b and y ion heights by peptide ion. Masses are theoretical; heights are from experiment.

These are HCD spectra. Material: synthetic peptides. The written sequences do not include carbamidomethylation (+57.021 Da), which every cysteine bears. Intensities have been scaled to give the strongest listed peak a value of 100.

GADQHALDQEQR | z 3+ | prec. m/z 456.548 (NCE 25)
MZ:129.07 | i:25 | ann:b2
MZ:175.12 | i:3 | ann:y1
MZ:244.09 | i:7 | ann:b3
MZ:280.64 | i:3 | ann:y4(2+)
MZ:290.63 | i:2 | ann:b6(2+)
MZ:303.18 | i:16 | ann:y2
MZ:338.16 | i:3 | ann:y5(2+)
MZ:347.17 | i:2 | ann:b7(2+)
MZ:404.68 | i:6 | ann:b8(2+)
MZ:432.22 | i:18 | ann:y3
MZ:468.71 | i:2 | ann:b9(2+)
MZ:498.75 | i:19 | ann:y8(2+)
MZ:509.21 | i:2 | ann:b5
MZ:560.28 | i:18 | ann:y4
MZ:562.78 | i:7 | ann:y9(2+)
MZ:580.25 | i:6 | ann:b6
MZ:620.29 | i:100 | ann:y10(2+)
MZ:655.81 | i:2 | ann:y11(2+)
MZ:675.31 | i:22 | ann:y5
MZ:693.33 | i:6 | ann:b7
MZ:788.39 | i:7 | ann:y6
MZ:808.36 | i:7 | ann:b8
MZ:859.43 | i:8 | ann:y7
MZ:936.42 | i:1 | ann:b9
MZ:996.49 | i:2 | ann:y8

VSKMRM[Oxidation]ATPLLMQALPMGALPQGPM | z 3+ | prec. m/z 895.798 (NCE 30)
MZ:150.06 | i:3 | ann:y1
MZ:187.11 | i:1 | ann:b2
MZ:247.11 | i:81 | ann:y2
MZ:304.13 | i:40 | ann:y3
MZ:432.19 | i:5 | ann:y4
MZ:461.24 | i:2 | ann:b8(2+)
MZ:529.24 | i:100 | ann:y5
MZ:566.30 | i:4 | ann:b10(2+)
MZ:622.85 | i:10 | ann:b11(2+)
MZ:642.33 | i:7 | ann:y6
MZ:688.37 | i:7 | ann:b12(2+)
MZ:752.40 | i:11 | ann:b13(2+)
MZ:787.91 | i:22 | ann:b14(2+)
MZ:820.42 | i:3 | ann:b7
MZ:844.46 | i:13 | ann:b15(2+)
MZ:921.46 | i:6 | ann:b8
MZ:987.01 | i:3 | ann:b18(2+)
MZ:998.48 | i:14 | ann:y10
MZ:1022.53 | i:8 | ann:b19(2+)
MZ:1079.07 | i:5 | ann:b20(2+)
MZ:1131.60 | i:2 | ann:b10
MZ:1244.69 | i:3 | ann:b11
MZ:1375.73 | i:3 | ann:b12

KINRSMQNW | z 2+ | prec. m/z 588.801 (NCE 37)
MZ:205.10 | i:52 | ann:y1
MZ:242.19 | i:8 | ann:b2
MZ:300.18 | i:3 | ann:b5(2+)
MZ:319.14 | i:27 | ann:y2
MZ:356.23 | i:3 | ann:b3
MZ:365.71 | i:18 | ann:b6(2+)
MZ:429.73 | i:26 | ann:b7(2+)
MZ:447.20 | i:3 | ann:y3
MZ:486.76 | i:21 | ann:b8(2+)
MZ:512.33 | i:23 | ann:b4
MZ:599.36 | i:15 | ann:b5
MZ:730.40 | i:53 | ann:b6
MZ:821.37 | i:8 | ann:y6
MZ:858.46 | i:73 | ann:b7
MZ:935.42 | i:100 | ann:y7
MZ:972.50 | i:60 | ann:b8
MZ:1048.50 | i:61 | ann:y8